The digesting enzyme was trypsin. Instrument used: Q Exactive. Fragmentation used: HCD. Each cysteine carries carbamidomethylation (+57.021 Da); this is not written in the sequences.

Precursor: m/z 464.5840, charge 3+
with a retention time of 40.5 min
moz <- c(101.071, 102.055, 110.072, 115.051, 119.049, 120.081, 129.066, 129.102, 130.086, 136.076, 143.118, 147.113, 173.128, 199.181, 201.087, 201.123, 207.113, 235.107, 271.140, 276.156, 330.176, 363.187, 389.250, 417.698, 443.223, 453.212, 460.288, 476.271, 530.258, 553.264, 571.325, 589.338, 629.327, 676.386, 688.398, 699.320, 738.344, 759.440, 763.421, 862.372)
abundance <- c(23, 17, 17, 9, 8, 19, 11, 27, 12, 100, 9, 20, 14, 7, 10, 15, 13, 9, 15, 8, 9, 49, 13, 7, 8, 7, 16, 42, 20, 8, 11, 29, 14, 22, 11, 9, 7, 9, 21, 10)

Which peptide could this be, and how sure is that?
SK[GG]AEVSSLISEK
How sure: 99%

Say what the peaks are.
102.055 is imm. E | 129.102 is y1-H2O | 130.086 is y1-NH3 | 147.113 is y1 | 276.156 is y2 | 330.176 is b2 | 363.187 is y3 | 443.223 is int K[GG]AE | 476.271 is y4 | 530.258 is b4 | 629.327 is b5 | 676.386 is y6 | 699.320 is b6-NH3 | 763.421 is y7